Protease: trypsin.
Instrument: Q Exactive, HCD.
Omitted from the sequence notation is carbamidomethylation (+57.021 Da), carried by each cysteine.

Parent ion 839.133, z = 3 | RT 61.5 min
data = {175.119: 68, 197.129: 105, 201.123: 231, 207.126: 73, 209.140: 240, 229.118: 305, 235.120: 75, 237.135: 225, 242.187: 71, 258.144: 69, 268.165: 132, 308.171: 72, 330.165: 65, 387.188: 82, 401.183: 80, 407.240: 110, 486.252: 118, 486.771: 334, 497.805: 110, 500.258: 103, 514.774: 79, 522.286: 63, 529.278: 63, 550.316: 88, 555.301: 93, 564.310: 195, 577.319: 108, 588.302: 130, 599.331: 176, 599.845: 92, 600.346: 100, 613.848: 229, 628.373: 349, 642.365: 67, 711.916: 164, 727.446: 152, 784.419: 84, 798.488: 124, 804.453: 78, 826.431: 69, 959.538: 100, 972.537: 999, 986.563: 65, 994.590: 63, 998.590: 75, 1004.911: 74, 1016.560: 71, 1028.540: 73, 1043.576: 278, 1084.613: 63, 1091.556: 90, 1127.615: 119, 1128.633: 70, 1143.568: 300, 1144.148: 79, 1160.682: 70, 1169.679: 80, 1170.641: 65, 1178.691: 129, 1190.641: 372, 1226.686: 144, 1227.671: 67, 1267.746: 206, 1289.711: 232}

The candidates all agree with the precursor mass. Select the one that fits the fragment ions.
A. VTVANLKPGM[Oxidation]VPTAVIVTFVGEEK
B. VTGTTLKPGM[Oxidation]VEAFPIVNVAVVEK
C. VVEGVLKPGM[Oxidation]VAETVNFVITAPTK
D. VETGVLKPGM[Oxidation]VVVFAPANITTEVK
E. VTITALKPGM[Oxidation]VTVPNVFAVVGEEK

Which one? D, VETGVLKPGM[Oxidation]VVVFAPANITTEVK. Matching b and y ions: 3 for A, 3 for B, 1 for C, 21 for D and 2 for E.

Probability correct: 0.95
Labelled peaks:
- 201.123: a2+
- 229.118: b2+
- 242.187: int LK
- 258.144: int TGV
- 330.165: b3+
- 387.188: b4+
- 401.183: int PGM[Oxidation]V
- 486.252: b5+
- 486.771: y9++
- 500.258: int PGM[Oxidation]VV
- 514.774: b10++
- 522.286: y10++
- 555.301: b11-H2O++
- 564.310: b11++
- 577.319: y5+
- 599.331: b6+
- 613.848: b12++
- 727.446: b7+
- 804.453: y7+
- 972.537: y9+
- 1028.540: b10+
- 1043.576: y10+
- 1084.613: y21-H2O++
- 1127.615: b11+
- 1144.148: y22++
- 1190.641: y11+
- 1226.686: b12+
- 1289.711: y12+